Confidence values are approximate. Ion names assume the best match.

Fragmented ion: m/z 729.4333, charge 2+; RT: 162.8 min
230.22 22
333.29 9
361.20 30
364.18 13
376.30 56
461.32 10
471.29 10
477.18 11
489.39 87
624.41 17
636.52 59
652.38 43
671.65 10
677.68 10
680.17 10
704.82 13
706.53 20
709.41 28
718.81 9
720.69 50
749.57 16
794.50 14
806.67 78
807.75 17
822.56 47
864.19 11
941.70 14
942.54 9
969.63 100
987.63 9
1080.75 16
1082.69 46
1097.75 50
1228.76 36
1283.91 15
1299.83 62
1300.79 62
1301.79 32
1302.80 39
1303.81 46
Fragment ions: y1 at 376.30, y2 at 489.39, y3 at 636.52, y4 at 749.57, y5 at 806.67, y6 at 969.63, y7 at 1097.75, b1 at 361.20, b3 at 652.38, b4 at 709.41, b5 at 822.56, b7 at 1082.69, y7-NH3 at 1080.75, b2-H2O at 471.29, a1 at 333.29, a2 at 461.32, a3 at 624.41, a5 at 794.50, parent-H2O++ at 720.69, y5 iso1 at 807.75
Likeliest peptide: [TMT6plex]-MQYGLFLK[TMT6plex] (confidence 0.99)
Elemental formula: C64[13C]8H114N12[15N]2O15S
Theoretical neutral mass: 1456.8518 Da
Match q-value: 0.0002
Organism: Homo sapiens
Observed mass: 1456.852 Da
Stretches of unproven order: none

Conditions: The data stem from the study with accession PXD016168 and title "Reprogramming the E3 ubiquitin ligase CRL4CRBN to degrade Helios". The specimen is from Homo sapiens. Conditions of this sample: run type: fraction series; strain: Jurkat; material: cells; health: T-cell acute lymphoblastic leukemia cell line; time: 4 hours; tmt channels: vehicle (DMSO) x3, ALV1 1 µM, ALV2 1 µM; fraction: 16. Cleavage enzyme: trypsin. Instrument: Orbitrap Fusion Lumos; fragmentation: CID. Low-resolution MS/MS; allow 0.5 m/z on fragment masses.